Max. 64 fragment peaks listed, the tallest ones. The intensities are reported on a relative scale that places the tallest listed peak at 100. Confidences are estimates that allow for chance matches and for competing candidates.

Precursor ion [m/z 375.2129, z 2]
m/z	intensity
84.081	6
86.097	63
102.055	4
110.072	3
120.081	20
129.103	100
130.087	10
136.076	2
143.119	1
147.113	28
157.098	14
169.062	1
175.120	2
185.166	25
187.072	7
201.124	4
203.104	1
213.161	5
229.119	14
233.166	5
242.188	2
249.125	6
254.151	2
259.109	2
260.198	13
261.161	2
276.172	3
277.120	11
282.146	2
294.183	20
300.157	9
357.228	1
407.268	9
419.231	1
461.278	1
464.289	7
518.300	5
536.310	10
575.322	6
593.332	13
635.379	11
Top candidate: GVEGLFK (confidence 0.80); GVGEFLK (confidence 0.15)
Another sequence also explains some of the peaks.
Observed mass: 748.411 Da
Peak identities (best match):
147.113  y1
294.183  y2
407.268  y3
464.289  y4
593.332  y5
157.098  b2
130.087  y1-NH3
276.172  y2-H2O
575.322  y5-H2O
129.103  a2
169.062  int EG-H2O
187.072  int EG
201.124  int VE-CO
229.119  int VE
233.166  int LF-CO
261.161  int LF
282.146  int EGL-H2O
300.157  int EGL
84.081  imm(K-NH3)
86.097  imm(L/I)
102.055  imm(E)
120.081  imm(F)

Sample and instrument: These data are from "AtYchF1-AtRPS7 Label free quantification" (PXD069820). Biological source: Arabidopsis thaliana. Total protein from 11-day-old whole seedlings, chloroform-methanol precipitation, urea lysis, DTT/iodoacetamide, overnight tryptic digestion, C18 desalting; label-free LC-MS/MS on an Orbitrap Fusion Lumos. Sample details: material: whole seedlings; time: 11 days old. The protein sample was treated with trypsin for digestion. Note that the data were acquired on Orbitrap Fusion Lumos with HCD fragmentation.